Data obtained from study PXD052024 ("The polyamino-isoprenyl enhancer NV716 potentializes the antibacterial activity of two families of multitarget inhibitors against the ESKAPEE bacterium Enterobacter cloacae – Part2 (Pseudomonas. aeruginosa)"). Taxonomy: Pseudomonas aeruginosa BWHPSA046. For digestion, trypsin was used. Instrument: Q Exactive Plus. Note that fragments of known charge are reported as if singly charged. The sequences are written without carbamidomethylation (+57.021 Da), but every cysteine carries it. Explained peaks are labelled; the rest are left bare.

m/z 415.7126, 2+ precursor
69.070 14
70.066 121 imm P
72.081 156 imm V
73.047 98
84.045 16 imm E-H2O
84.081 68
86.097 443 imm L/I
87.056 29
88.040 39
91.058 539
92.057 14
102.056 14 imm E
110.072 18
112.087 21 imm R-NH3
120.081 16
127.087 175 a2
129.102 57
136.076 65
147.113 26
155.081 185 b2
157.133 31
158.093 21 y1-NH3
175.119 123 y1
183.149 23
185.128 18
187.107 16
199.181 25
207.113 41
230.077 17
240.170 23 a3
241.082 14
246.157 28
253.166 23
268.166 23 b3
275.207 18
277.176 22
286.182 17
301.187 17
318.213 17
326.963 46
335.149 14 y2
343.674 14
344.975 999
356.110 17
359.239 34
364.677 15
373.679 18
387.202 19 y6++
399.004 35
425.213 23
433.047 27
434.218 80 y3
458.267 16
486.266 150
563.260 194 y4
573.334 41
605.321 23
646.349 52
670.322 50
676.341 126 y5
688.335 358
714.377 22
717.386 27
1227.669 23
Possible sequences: {"GPIEVCR": 0.99}
Modifications: only the fixed ones; Chemical formula: C34H59N11O11S; Calculated mass: 829.4116 Da; Precursor mass error: -1.2 ppm; Matched intensity: 35%; Bond coverage: 6 of 6; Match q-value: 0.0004; Species: Pseudomonas aeruginosa; Neutral mass: 829.411 Da; Residues whose order the peaks leave open: none